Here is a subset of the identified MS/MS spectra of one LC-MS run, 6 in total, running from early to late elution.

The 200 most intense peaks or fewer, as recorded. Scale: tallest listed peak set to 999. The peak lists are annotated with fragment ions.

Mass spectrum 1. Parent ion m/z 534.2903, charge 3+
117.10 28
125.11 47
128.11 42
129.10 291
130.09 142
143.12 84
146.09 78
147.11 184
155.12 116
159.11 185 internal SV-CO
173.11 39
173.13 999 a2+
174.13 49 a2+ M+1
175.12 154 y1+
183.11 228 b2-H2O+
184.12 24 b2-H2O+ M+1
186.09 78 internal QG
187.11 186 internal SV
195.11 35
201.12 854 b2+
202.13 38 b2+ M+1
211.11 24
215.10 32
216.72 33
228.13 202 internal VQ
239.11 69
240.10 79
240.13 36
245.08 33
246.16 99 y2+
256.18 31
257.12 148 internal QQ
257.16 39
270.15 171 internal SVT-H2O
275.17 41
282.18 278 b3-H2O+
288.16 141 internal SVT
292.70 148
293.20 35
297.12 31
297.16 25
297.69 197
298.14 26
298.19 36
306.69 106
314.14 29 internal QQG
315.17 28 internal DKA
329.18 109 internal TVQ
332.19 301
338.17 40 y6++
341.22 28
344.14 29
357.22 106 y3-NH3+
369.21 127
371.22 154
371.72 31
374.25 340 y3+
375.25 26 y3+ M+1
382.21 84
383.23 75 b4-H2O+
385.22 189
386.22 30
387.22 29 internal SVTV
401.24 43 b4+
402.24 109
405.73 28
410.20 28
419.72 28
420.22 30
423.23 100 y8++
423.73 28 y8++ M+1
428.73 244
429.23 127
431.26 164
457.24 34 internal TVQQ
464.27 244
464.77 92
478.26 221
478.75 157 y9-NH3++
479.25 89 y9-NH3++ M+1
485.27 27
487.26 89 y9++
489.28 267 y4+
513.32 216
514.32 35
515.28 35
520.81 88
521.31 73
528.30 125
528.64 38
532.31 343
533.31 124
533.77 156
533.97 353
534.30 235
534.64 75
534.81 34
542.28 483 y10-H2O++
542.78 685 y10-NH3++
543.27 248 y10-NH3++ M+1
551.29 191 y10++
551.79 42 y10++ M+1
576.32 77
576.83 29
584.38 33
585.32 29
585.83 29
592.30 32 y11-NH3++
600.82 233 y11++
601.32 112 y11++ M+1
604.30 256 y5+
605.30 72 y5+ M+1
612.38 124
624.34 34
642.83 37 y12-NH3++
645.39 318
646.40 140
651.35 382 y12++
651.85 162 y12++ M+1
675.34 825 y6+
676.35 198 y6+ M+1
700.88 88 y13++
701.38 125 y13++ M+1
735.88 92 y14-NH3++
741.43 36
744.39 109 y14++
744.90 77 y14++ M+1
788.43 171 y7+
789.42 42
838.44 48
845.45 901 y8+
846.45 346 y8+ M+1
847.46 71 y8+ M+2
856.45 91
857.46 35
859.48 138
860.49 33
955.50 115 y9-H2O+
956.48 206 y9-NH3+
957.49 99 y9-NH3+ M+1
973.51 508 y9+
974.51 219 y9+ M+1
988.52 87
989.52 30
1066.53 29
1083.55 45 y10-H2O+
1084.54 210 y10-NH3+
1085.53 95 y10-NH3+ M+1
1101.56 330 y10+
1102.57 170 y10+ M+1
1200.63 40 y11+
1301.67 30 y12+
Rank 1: LSVTVQQGIADDKAR
Confidence in the match: 90%
Formula: C67H117N21O24; Precursor mass error: -5.6 ppm; Share of listed intensity explained: 63%; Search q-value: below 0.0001; Protein: Nucleotide-binding protein FRAAL1054 (FRAAL1054, Q0RRU6); Location: 93-107; Order not shown by the fragments: none
Another precursor seems to contribute: RVEKVEDVLTVGQK [z=3] - 147.11 y1+, 256.18 b2+, 275.17 y2+, 332.19 y3+, 385.22 b3+, 431.26 y4+, 513.32 b4+, 532.31 y5+, 612.38 b5+, 645.39 y6+, 741.43 b6+, 856.45 b7+, 859.48 y8+

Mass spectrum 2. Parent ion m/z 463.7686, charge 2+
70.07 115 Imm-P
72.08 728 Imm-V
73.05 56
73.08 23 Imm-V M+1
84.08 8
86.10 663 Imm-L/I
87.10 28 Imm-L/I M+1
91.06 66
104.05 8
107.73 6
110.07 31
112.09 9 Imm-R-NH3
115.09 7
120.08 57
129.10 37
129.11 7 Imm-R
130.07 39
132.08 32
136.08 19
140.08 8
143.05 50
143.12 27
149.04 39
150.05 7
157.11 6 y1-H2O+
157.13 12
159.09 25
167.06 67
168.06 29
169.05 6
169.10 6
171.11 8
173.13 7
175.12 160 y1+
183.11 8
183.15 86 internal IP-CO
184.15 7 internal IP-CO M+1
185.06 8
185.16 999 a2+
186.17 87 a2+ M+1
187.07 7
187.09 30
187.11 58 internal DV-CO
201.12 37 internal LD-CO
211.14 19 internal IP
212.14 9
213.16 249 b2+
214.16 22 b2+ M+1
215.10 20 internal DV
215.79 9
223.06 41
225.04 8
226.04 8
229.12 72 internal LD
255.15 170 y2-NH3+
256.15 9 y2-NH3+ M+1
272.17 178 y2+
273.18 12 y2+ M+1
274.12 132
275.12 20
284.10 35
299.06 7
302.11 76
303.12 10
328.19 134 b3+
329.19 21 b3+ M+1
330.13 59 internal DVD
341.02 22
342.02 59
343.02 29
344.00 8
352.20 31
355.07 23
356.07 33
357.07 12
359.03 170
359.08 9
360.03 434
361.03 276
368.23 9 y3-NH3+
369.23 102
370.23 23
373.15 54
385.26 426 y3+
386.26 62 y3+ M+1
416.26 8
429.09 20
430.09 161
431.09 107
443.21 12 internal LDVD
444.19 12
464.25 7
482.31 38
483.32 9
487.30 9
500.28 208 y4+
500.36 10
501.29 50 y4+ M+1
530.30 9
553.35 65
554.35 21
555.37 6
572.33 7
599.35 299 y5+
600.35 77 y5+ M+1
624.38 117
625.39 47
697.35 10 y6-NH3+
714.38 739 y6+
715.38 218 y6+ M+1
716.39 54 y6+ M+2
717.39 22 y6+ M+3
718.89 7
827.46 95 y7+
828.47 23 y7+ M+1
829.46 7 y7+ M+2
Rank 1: VLDVDIPR
Confidence in the match: 99%
Formula: C41H71N11O13; Precursor mass error: -0.7 ppm; Share of listed intensity explained: 68%; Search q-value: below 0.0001; Protein: Transcriptional accessory protein (FRAAL0492, Q0RTD4); Location: 716-723; Order not shown by the fragments: none

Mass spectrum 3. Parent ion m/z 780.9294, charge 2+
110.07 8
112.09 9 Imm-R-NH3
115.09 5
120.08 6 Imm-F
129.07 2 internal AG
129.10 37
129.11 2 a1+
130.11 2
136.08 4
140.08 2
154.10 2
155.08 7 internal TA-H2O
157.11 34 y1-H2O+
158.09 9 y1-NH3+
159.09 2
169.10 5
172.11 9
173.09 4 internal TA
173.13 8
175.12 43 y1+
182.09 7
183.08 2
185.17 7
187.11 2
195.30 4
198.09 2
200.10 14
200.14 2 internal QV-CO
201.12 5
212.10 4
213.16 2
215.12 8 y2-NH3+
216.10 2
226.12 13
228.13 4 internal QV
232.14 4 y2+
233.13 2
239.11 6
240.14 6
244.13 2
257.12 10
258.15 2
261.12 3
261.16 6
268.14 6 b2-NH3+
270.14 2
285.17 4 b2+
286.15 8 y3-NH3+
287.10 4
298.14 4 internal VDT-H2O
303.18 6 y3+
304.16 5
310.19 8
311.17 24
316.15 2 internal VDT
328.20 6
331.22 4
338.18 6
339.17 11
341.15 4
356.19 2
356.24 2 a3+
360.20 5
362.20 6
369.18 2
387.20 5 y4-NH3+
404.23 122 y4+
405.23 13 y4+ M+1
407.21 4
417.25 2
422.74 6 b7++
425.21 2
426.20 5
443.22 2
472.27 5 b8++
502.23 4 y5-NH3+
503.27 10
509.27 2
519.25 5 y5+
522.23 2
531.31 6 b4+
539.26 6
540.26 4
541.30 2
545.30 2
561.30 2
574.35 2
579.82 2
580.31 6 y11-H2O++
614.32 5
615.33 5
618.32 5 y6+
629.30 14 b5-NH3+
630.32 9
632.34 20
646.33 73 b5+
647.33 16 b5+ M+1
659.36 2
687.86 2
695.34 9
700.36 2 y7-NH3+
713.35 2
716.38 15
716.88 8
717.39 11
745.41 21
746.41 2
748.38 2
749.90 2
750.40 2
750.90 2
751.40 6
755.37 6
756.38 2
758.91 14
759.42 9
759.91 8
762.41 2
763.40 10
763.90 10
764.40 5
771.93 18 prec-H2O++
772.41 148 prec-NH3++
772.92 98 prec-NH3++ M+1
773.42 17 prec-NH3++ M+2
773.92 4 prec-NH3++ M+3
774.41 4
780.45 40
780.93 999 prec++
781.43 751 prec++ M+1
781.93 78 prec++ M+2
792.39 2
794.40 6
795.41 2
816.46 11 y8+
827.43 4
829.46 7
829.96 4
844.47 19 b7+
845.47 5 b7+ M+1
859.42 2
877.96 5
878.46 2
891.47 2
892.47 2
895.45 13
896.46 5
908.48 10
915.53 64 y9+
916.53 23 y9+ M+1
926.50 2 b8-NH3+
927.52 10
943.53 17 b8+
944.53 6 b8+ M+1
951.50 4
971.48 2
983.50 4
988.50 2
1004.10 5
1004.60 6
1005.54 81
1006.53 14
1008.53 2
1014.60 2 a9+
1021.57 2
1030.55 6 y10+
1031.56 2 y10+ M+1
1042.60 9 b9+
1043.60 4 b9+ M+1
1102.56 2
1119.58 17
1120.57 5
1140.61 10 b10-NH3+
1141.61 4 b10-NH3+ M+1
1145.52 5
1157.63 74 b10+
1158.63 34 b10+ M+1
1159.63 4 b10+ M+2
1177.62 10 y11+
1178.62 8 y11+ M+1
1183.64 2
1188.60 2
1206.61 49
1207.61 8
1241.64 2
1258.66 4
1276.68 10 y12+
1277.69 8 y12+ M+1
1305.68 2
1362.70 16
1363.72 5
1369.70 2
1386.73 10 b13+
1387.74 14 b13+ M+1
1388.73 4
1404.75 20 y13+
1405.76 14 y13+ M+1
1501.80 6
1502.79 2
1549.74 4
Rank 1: RQVFDVVVVDTAGR
Confidence in the match: 99%
Formula: C68H113N21O21; Precursor mass error: +1.4 ppm; Share of listed intensity explained: 77%; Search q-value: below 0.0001; Protein: Signal recognition particle protein (ffh, Q0RDP1); Location: 183-196; Order not shown by the fragments: none
Another precursor seems to contribute: QAGVSNPYLSQIER [z=2] - 200.10 b2+, 257.12 b3+, 304.16 y2+, 356.19 b4+, 417.25 y3+, 443.22 b5+, 545.30 y4+, 632.34 y5+, 908.48 y7+, 1005.54 y8+, 1119.58 y9+, 1206.61 y10+, 1305.68 y11+, 1362.70 y12+

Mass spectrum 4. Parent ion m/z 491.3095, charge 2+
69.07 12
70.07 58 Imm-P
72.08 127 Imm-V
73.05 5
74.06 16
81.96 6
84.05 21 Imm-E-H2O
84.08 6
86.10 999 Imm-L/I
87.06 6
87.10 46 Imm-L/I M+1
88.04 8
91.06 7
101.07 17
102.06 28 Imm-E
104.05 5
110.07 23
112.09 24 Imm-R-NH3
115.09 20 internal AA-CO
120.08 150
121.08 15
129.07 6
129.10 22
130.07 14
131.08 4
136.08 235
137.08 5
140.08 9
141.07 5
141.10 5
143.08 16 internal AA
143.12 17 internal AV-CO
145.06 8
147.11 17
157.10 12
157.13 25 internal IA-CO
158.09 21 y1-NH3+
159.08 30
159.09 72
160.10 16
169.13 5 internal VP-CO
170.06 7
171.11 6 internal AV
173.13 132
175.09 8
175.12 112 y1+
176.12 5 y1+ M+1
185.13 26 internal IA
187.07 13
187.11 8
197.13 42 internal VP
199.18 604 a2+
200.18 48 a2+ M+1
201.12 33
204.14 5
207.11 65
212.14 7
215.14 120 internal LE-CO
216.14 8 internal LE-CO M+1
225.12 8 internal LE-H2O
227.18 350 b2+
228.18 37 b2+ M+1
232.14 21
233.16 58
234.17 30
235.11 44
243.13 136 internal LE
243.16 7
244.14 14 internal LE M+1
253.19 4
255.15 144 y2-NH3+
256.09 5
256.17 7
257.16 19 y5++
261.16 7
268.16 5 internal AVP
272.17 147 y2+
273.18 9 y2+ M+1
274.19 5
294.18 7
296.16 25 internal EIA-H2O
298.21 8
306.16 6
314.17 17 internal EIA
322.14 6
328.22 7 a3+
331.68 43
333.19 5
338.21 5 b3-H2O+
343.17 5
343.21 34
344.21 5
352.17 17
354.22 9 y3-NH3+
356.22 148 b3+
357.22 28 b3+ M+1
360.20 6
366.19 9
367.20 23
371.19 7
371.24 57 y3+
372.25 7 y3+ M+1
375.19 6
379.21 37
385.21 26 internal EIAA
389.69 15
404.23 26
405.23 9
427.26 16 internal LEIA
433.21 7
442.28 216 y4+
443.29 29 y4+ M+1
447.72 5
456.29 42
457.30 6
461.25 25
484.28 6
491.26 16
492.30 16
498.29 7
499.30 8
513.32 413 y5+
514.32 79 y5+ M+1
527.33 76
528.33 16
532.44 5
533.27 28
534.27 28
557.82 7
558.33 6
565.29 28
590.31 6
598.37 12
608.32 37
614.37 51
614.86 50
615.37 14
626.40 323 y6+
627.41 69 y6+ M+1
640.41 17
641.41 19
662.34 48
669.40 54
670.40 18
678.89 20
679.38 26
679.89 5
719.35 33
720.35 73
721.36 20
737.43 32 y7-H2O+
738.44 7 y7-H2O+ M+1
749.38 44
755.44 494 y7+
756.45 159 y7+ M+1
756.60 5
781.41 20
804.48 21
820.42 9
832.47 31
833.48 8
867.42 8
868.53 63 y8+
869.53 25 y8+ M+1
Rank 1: ILEIAAVPR
Confidence in the match: 99%
Formula: C45H80N12O12; Precursor mass error: +2.6 ppm; Share of listed intensity explained: 69%; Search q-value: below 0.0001; Protein: Acetoacetyl-CoA synthetase (Acyl-activating enzyme 1) (acsA, Q0RDY8); Location: 602-610; Order not shown by the fragments: none
Another precursor seems to contribute: YASPWFGR [z=2] - 232.14 y2+, 235.11 b2+, 322.14 b3+, 379.21 y3+, 565.29 y4+, 662.34 y5+, 749.38 y6+, 820.42 y7+

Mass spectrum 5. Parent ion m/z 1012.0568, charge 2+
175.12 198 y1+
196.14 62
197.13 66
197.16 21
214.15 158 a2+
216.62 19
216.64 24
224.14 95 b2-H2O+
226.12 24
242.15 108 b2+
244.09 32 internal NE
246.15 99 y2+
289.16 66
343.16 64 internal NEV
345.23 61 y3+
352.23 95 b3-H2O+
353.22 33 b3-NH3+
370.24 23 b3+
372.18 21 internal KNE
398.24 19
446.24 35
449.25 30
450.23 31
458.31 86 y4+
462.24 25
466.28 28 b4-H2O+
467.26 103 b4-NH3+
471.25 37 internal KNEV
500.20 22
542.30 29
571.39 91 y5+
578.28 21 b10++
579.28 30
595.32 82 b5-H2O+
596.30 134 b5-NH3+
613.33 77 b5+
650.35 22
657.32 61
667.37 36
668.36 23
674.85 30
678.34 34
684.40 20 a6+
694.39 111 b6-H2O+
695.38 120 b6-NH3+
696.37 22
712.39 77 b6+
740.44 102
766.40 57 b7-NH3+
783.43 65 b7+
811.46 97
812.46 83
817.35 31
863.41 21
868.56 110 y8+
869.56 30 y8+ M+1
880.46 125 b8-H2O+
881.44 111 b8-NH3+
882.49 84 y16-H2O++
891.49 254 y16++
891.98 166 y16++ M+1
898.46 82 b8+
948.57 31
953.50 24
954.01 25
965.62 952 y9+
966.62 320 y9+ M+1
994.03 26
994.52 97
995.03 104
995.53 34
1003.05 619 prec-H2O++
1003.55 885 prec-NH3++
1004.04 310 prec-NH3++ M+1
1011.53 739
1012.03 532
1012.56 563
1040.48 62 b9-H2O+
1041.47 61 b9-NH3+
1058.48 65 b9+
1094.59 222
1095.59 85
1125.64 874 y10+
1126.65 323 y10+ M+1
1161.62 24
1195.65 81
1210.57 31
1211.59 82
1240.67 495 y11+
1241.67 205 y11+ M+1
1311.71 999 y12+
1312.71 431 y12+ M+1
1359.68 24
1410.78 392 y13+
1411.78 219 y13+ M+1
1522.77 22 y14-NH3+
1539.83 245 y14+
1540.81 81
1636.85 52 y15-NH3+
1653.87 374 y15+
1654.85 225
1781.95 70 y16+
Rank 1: QLKNEVADC[Carbamidomethyl]PPTVLLVAR
Confidence in the match: 99%
Formula: C88H151N25O27S; Precursor mass error: +2.9 ppm; Share of listed intensity explained: 73%; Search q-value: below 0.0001; Protein: Two-component system response regulator (FRAAL5119, Q0RFI4); Location: 72-89; Order not shown by the fragments: Q1-L2, P11-V13

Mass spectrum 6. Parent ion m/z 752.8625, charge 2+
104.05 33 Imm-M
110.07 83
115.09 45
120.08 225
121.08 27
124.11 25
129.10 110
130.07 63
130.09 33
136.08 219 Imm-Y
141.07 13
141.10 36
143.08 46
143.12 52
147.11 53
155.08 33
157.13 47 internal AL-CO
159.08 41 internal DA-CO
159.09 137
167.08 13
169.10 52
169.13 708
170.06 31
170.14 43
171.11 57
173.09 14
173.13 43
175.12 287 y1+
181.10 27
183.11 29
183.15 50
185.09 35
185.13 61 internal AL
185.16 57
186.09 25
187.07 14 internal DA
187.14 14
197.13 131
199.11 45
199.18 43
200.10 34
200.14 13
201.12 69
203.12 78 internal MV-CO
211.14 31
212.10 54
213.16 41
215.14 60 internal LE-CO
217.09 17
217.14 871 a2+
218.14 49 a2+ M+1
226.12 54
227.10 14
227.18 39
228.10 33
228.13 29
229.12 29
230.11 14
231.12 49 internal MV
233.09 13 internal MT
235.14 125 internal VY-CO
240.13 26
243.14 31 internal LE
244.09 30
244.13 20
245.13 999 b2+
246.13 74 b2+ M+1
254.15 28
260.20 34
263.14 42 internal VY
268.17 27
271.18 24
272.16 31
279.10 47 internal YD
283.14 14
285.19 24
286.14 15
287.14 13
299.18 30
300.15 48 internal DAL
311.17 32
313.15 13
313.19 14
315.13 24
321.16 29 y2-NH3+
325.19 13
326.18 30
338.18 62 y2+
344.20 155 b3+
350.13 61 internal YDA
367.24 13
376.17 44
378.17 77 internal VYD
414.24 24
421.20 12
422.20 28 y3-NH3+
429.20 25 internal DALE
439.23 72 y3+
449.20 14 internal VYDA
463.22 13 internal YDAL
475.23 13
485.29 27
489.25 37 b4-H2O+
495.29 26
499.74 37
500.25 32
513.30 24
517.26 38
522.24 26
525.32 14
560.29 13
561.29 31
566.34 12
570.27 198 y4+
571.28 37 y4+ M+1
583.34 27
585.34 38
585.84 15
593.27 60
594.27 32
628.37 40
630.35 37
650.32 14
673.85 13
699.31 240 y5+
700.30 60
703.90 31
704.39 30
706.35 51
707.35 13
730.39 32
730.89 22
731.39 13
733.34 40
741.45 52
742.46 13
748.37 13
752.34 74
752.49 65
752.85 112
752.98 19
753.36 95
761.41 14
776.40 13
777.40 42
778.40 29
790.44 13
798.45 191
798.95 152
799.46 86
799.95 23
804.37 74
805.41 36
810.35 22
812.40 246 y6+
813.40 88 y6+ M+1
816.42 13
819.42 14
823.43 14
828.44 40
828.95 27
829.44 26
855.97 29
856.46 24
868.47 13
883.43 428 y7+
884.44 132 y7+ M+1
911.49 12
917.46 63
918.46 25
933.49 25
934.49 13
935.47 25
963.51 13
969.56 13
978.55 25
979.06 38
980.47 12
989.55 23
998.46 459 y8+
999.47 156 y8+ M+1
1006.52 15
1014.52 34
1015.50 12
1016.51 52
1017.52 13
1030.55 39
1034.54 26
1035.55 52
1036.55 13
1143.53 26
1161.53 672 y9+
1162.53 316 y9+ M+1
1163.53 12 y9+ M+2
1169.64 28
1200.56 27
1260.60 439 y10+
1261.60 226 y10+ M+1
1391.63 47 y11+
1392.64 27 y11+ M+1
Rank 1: LMVYDALEMTYR
Confidence in the match: 99%
Formula: C67H105N15O20S2; Precursor mass error: +0.2 ppm; Share of listed intensity explained: 55%; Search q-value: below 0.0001; Protein: Probable adenylyltransferase/sulfurtransferase MoeZ (moeB, Q0RD00); Location: 233-244; Order not shown by the fragments: none

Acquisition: Sample source (organism): Frankia alni ACN14a. Experimental condition: strain: ACN14a. Proteins were proteolysed with trypsin. Analysis was carried out on Q Exactive.